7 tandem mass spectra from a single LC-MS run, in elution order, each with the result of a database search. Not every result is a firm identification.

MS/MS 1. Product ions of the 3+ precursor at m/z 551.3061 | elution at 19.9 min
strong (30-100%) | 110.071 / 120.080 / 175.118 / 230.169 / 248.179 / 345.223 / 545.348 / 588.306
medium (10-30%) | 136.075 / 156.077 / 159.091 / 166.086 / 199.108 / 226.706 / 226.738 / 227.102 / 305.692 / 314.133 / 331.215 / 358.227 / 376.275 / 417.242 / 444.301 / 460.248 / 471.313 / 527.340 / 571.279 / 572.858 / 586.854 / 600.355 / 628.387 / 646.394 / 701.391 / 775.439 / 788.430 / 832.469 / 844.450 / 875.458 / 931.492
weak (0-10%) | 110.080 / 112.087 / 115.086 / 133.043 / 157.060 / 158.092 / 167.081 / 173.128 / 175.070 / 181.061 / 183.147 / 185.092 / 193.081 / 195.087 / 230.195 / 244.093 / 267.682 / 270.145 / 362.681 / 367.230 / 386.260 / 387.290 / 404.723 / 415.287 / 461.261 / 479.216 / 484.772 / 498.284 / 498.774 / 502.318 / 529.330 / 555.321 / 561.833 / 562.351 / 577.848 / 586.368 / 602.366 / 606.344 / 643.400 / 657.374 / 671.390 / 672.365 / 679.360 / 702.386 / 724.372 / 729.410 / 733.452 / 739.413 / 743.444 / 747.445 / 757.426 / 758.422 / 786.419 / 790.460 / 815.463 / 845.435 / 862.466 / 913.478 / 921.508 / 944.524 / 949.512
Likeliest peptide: [TMT6plex]-TLTTESSLQDGLR picked at isotope +2, probable
Chemical formula: C66[13C]4H121N18[15N]O26 | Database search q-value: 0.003 | Observed mass: 1650.896 Da (M+2 peak)
Matched peaks: [(230.169, "whole tag"), (345.223, "y3"), (588.306, "y5"), (175.118, "y1"), (545.348, "b3"), (444.301, "b2"), (628.387, "b4-H2O"), (331.215, "b1"), (646.394, "b4"), (701.391, "y6"), (775.439, "b5"), (571.279, "y5-NH3"), (460.248, "y4"), (527.340, "b3-H2O"), (788.430, "y7"), (875.458, "y8"), (844.450, "b6-H2O"), (931.492, "b7-H2O"), (158.092, "y1-NH3"), (758.422, "b5-H2O isotope"), (702.386, "y6 isotope"), (949.512, "b7"), (921.508, "a7"), (862.466, "b6"), (757.426, "b5-H2O"), (747.445, "a5"), (112.087, "R-NH3 immonium")]

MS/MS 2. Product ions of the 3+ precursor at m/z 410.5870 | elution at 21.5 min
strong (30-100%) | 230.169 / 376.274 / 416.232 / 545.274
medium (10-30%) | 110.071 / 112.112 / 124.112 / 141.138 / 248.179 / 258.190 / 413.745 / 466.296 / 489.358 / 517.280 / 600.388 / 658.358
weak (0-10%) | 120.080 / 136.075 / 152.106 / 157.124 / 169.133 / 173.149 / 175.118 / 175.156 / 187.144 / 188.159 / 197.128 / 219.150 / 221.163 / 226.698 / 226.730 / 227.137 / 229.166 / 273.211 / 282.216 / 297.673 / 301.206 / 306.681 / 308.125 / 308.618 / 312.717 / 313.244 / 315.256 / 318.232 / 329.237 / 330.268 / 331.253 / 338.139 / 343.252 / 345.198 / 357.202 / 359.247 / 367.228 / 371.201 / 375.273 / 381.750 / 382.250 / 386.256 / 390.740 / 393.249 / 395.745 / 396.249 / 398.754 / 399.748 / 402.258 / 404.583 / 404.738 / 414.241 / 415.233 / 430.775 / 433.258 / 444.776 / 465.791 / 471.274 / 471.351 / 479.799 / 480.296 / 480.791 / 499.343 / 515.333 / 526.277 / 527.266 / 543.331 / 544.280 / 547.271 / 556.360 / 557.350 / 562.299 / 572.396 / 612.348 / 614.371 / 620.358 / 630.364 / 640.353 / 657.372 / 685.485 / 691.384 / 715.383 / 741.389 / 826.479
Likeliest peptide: [TMT6plex]-ADELT[Dehydrated]LK[TMT6plex], probable
Chemical formula: C50[13C]8H98N10[15N]2O16 | Mass error: -3.3 ppm | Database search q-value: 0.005 | Observed mass: 1228.739 Da
Matched peaks: [(376.274, "y1"), (545.274, "b3"), (416.232, "b2"), (230.169, "whole tag"), (517.280, "a3"), (658.358, "b4"), (489.358, "y2"), (301.206, "b1"), (630.364, "a4"), (572.396, "y3"), (197.128, "int(LT[Dehydrated])"), (169.133, "int(LT[Dehydrated]-CO)"), (685.485, "y4"), (273.211, "a1"), (359.247, "y1-NH3"), (741.389, "b5"), (229.166, "y4 3+"), (527.266, "b3-H2O"), (640.353, "b4-H2O"), (398.754, "y5-H2O 2+"), (404.583, "precursor-H2O 3+"), (471.351, "y2-H2O")]

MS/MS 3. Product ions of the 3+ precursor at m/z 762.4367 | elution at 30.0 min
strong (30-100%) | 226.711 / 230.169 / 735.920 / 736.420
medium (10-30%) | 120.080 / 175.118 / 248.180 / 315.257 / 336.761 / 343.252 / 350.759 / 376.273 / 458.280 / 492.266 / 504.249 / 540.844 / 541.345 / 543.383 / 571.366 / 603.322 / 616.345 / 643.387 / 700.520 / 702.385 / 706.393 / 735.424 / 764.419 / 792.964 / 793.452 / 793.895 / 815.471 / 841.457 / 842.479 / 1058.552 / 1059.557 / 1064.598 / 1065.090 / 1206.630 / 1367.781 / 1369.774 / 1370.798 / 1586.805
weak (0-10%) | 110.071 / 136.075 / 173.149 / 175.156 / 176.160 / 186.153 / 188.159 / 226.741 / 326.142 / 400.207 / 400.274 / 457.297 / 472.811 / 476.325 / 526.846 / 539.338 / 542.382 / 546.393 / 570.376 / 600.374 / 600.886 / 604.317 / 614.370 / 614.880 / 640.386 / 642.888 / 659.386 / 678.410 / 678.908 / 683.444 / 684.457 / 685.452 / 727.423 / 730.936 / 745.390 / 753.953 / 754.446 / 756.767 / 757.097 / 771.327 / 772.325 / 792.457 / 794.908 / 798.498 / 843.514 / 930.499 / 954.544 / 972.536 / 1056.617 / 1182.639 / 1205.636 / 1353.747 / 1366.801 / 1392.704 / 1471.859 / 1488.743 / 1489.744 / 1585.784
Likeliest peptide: [TMT6plex]-LK[TMT6plex]PPGEFGADIVVGSGQR, secure
Chemical formula: C97[13C]8H171N25[15N]2O29 | Mass error: -2.7 ppm | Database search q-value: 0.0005 | Observed mass: 2284.288 Da
Matched peaks: [(230.169, "whole tag"), (735.920, "b10 2+"), (343.252, "b1"), (350.759, "b2 2+"), (541.345, "b6 2+ isotope"), (175.118, "y1"), (815.471, "y8"), (603.322, "y6"), (702.385, "y7"), (315.257, "a1"), (540.844, "b6 2+"), (504.249, "y5"), (700.520, "b2"), (492.266, "y10-H2O 2+"), (1206.630, "y12 isotope"), (1059.557, "y11 isotope"), (120.080, "F immonium"), (1058.552, "y11"), (678.908, "b9 2+ isotope"), (1585.784, "y16"), (727.423, "b10-NH3 2+"), (757.097, "precursor-NH3 3+ isotope"), (604.317, "y6 isotope"), (930.499, "y9"), (678.410, "b9 2+"), (1205.636, "y12"), (642.888, "b8 2+"), (792.457, "b11 2+"), (756.767, "precursor-NH3 3+"), (614.880, "b7 2+ isotope"), (954.544, "b15-H2O 2+"), (476.325, "b5 2+"), (1488.743, "y15"), (614.370, "b7 2+")]

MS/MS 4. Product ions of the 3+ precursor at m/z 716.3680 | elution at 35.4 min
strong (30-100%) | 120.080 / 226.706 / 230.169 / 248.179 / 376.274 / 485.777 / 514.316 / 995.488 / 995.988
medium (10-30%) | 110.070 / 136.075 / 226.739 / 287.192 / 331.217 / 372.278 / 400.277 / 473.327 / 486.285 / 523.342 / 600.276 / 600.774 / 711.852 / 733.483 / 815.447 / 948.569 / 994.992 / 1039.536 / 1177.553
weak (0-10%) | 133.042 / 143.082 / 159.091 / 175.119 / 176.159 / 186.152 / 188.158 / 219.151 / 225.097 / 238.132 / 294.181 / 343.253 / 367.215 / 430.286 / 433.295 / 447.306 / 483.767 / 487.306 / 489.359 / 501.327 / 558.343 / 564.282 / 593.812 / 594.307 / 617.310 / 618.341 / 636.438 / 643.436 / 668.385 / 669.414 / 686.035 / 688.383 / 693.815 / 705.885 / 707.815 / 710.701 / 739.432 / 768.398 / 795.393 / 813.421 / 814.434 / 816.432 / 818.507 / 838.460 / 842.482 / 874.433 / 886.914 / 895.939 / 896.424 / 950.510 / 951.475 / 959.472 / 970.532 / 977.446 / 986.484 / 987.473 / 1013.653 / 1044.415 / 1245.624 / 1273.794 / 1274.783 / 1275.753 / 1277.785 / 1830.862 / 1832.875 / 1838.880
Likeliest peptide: unidentified
Observed mass: 2146.082 Da

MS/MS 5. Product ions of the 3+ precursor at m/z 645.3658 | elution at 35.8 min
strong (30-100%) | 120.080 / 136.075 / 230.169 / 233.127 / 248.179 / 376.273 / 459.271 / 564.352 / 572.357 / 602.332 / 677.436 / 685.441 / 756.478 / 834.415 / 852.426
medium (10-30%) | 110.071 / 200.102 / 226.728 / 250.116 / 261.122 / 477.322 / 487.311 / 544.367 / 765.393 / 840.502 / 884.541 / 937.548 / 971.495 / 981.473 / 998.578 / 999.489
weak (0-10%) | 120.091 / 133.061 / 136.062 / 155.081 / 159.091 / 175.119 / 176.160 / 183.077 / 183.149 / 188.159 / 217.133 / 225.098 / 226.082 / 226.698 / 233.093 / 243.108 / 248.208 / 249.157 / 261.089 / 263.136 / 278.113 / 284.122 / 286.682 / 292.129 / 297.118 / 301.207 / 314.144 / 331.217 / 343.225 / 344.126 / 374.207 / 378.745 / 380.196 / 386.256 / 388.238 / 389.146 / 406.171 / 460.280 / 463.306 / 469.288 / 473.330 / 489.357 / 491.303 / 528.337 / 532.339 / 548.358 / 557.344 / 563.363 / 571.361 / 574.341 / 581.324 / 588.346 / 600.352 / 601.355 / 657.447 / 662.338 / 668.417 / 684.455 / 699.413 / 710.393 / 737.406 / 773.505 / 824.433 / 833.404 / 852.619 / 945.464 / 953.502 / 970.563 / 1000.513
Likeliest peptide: [TMT6plex]-TQLLAGTLAETIAASSR picked at isotope +2, outside chance
Observed mass: 1933.076 Da (M+2 peak)
Matched peaks: [(572.357, "b3"), (685.441, "b4"), (230.169, "whole tag"), (834.415, "y8"), (756.478, "b5"), (459.271, "b2"), (544.367, "a3"), (331.217, "b1"), (175.119, "y1"), (657.447, "a4"), (1000.513, "y10-H2O"), (460.280, "b2 isotope"), (737.406, "y15 2+"), (668.417, "b4-NH3")]

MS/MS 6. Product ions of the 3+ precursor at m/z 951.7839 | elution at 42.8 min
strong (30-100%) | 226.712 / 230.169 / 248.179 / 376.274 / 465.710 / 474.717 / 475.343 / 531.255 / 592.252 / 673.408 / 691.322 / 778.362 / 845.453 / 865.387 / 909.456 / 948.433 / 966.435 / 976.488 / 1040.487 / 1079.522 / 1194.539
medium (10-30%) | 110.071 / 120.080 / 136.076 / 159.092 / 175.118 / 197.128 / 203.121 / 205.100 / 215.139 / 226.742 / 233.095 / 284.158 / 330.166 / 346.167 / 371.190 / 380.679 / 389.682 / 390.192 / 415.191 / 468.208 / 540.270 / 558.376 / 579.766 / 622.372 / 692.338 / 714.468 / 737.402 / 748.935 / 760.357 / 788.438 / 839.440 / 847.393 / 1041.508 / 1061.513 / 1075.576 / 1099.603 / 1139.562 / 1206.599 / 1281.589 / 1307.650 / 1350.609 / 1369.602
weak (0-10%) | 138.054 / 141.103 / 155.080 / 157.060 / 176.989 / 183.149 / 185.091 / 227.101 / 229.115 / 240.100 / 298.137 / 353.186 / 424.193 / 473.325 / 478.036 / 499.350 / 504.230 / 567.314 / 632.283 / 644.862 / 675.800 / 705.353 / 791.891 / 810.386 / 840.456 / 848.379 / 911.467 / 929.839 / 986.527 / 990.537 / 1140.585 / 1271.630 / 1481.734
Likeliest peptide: [TMT6plex]-C[Carbamidomethyl]SDVSSTIDSSLTMVMGDDM[Oxidation]VK[TMT6plex] picked at isotope +1, secure
Chemical formula: C110[13C]8H200N26[15N]2O44S4 | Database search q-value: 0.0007 | Observed mass: 2852.330 Da (M+1 peak)
Matched peaks: [(376.274, "y1"), (230.169, "whole tag"), (966.435, "b7"), (845.453, "y6-CH4SO"), (691.322, "b4"), (909.456, "y6"), (976.488, "y7-CH4SO"), (948.433, "b7-H2O"), (778.362, "b5"), (592.252, "b3"), (1040.487, "y7"), (865.387, "b6"), (1194.539, "b9"), (673.408, "y4-CH4SO"), (475.343, "y2"), (1079.522, "b8"), (558.376, "y3-CH4SO"), (1350.609, "b11-H2O"), (788.438, "y5-CH4SO"), (737.402, "y4"), (847.393, "b6-H2O"), (330.166, "int(TID)"), (1041.508, "y7 isotope"), (622.372, "y3"), (1206.599, "y9-CH4SO"), (1139.562, "y8"), (1307.650, "y10-CH4SO"), (760.357, "b5-H2O"), (390.192, "b1"), (1061.513, "b8-H2O"), (1281.589, "b10")]

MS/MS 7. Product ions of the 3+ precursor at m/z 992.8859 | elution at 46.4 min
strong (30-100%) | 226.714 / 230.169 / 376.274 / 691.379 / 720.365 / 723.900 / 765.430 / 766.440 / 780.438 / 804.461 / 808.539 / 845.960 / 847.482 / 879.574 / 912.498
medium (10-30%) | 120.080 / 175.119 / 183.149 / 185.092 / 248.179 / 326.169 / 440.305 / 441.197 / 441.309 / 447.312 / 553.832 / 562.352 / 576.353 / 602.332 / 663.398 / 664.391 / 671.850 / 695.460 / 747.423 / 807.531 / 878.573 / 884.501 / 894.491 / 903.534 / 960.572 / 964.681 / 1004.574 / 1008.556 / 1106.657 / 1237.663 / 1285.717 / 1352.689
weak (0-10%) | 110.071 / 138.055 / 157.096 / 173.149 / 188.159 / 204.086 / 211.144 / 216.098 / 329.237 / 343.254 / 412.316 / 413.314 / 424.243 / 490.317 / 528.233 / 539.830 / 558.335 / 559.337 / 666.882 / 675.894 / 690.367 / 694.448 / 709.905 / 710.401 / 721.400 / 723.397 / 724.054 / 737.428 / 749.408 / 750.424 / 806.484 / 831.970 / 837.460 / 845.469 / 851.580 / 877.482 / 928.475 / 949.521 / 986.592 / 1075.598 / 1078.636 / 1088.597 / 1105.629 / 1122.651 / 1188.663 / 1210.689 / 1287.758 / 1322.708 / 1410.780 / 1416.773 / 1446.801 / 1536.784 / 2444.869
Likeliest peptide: [TMT6plex]-GTVDFK[TMT6plex]PENIMPIDIPSTWK[TMT6plex] picked at isotope +1, secure
Chemical formula: C129[13C]12H222N27[15N]3O37S | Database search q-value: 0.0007 | Observed mass: 2975.636 Da (M+1 peak)
Matched peaks: [(230.169, "whole tag"), (847.482, "y5"), (723.900, "b9 2+"), (376.274, "y1"), (765.430, "y11 2+"), (780.438, "b10 2+"), (845.960, "b11 2+"), (602.332, "b4"), (326.169, "int(PID)"), (1285.717, "y9"), (120.080, "F immonium"), (894.491, "b12 2+"), (1008.556, "b14 2+"), (553.832, "b6 2+"), (664.391, "y3 isotope"), (960.572, "y6"), (562.352, "y2"), (1106.657, "b6"), (663.398, "y3"), (666.882, "b8 2+"), (749.408, "b5"), (1075.598, "y7"), (1105.629, "y15-NH3 2+"), (1416.773, "y10"), (721.400, "a5"), (750.424, "y4"), (1446.801, "b9"), (1188.663, "y8"), (837.460, "b11-NH3 2+"), (424.243, "y5 2+")]

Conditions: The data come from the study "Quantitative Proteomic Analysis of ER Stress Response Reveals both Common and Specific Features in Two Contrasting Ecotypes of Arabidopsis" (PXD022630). Species sampled: Arabidopsis thaliana. Recorded for this sample: material: whole seedlings. Cleaved with trypsin. These are HCD spectra acquired on Q Exactive.